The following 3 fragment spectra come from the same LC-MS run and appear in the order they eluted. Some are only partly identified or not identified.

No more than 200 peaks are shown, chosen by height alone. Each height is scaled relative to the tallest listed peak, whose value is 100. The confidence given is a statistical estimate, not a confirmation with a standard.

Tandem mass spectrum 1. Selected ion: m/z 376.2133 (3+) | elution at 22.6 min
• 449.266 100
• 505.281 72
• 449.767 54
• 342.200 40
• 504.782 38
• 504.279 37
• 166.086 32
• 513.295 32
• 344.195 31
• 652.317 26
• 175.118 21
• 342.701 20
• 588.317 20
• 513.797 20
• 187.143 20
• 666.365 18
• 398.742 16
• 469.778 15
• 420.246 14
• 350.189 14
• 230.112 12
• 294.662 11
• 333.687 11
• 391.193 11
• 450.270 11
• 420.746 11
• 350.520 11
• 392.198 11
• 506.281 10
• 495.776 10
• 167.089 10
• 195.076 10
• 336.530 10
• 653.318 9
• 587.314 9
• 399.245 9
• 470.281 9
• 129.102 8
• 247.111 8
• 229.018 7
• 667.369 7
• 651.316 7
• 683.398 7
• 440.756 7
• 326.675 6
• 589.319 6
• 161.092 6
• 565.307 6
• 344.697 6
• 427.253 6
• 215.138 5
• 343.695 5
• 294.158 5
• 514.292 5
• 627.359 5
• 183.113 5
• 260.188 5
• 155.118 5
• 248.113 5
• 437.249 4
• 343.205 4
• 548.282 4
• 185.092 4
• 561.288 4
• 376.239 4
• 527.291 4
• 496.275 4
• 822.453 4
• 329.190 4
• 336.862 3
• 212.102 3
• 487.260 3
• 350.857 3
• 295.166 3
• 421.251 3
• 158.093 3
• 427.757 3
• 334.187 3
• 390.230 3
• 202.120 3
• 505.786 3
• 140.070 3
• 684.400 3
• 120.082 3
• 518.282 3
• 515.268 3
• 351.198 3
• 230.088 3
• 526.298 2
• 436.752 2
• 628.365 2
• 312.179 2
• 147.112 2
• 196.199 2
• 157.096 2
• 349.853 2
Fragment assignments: 175.118: y1, 329.190: y3, 683.398: y6, 342.200: y6²⁺, 398.742: y7²⁺, 449.266: y8²⁺, 513.295: y9²⁺, 230.112: b2, 158.093: y1-NH3, 666.365: y6-NH3, 333.687: y6-NH3²⁺, 390.230: y7-NH3²⁺, 440.756: y8-NH3²⁺, 504.782: y9-NH3²⁺, 212.102: b2-H2O, 202.120: a2, 334.187: y6-NH3²⁺ iso1, 342.701: y6²⁺ iso1, 343.205: y6²⁺ iso2, 399.245: y7²⁺ iso1, 449.767: y8²⁺ iso1, 450.270: y8²⁺ iso2, 513.797: y9²⁺ iso1, 667.369: y6-NH3 iso1, 684.400: y6 iso1
Call: TQTLPSR[Methyl]GPR (0.85)
PTMs: methylation on R7
Stretches of unproven order: P5-R7, G8-P9

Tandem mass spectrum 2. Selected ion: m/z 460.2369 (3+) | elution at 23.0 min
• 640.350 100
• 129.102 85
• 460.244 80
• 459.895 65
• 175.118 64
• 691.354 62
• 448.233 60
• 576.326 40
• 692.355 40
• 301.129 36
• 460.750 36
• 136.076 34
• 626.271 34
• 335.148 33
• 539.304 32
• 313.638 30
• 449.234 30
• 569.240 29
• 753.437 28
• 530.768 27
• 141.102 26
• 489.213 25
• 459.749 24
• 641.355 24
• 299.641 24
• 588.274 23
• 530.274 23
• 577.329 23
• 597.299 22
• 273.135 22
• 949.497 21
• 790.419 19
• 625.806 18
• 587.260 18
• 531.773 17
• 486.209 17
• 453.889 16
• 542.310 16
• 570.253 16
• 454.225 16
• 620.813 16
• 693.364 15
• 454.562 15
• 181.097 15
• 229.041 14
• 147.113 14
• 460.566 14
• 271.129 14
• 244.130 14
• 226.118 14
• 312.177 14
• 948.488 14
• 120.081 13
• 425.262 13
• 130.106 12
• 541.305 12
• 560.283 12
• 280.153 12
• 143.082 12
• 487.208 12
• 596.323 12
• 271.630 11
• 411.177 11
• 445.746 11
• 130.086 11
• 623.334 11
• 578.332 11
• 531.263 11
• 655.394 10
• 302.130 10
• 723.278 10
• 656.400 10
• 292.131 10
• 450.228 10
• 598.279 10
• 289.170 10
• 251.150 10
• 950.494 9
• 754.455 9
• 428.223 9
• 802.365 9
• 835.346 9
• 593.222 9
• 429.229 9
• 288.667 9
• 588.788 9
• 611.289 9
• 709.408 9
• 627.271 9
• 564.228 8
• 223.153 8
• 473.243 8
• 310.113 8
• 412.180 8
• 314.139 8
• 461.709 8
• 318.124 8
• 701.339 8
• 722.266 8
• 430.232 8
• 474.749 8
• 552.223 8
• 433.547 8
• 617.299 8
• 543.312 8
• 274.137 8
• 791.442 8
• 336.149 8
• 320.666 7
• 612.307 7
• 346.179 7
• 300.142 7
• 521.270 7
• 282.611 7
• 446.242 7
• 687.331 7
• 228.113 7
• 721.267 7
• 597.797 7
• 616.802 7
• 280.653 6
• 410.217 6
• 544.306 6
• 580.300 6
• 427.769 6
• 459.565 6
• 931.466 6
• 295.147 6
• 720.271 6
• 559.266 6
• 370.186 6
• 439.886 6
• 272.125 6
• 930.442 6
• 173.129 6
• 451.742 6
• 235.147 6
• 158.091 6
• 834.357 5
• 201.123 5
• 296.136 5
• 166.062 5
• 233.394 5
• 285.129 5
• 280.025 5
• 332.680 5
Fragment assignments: 175.118: y1, 312.177: y2, 425.262: y3, 539.304: y4, 640.350: y5, 753.437: y6, 445.746: y7²⁺, 560.283: y9²⁺, 625.806: y10²⁺, 489.213: b4, 626.271: b5, 313.638: b5²⁺, 370.186: b6²⁺, 158.091: y1-NH3, 295.147: y2-NH3, 623.334: y5-NH3, 616.802: y10-H2O²⁺, 617.299: y10-NH3²⁺, 289.170: a3, 598.279: a5, 314.139: b5²⁺ iso1, 627.271: b5 iso1, 641.355: y5 iso1
Call: KMGD[Carbamidomethyl]HLTNLHR (0.65)

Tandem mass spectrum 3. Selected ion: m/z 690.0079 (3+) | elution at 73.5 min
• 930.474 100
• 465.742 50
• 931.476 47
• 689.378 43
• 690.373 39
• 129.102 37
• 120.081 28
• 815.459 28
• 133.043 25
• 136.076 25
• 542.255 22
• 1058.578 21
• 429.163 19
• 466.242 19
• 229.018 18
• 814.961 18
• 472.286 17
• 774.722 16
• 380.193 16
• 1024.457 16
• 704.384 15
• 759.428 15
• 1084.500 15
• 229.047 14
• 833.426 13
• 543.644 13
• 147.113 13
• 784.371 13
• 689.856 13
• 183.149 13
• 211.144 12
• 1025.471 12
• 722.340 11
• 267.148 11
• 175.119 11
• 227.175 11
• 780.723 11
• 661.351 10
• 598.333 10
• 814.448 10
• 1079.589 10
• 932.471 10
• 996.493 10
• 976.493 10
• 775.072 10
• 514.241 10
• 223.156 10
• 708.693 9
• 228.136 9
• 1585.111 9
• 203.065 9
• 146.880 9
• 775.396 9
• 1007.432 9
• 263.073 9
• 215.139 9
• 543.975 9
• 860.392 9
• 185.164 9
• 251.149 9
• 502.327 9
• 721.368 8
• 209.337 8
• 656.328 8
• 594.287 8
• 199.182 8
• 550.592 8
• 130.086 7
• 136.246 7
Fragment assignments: 147.113: y1, 502.327: y4, 704.384: y6, 833.426: y7, 930.474: y8, 465.742: y8²⁺, 203.065: b2, 722.340: b6, 1024.457: b9, 129.102: y1-H2O, 130.086: y1-NH3, 721.368: y13-NH3²⁺, 1007.432: b9-NH3, 429.163: internal PESD, 136.076: imm Y, 466.242: y8²⁺ iso1, 931.476: y8 iso1
Call: SDYDKISSQLPESDILEK at M+1 (0.90)
PTMs: none
Stretches of unproven order: S1-D2, Y3-I6, S7-Q9, S13-D14, I15-E17

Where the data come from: The biological material was derived from Homo sapiens. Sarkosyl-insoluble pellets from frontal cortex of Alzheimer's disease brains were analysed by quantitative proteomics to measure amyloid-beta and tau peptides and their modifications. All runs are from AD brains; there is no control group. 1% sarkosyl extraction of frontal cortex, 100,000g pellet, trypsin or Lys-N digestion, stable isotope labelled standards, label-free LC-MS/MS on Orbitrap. Recorded for this sample: material: frontal cortex; clinical group: Alzheimer's disease. The enzyme used for digestion was trypsin. These are HCD spectra acquired on Orbitrap Eclipse.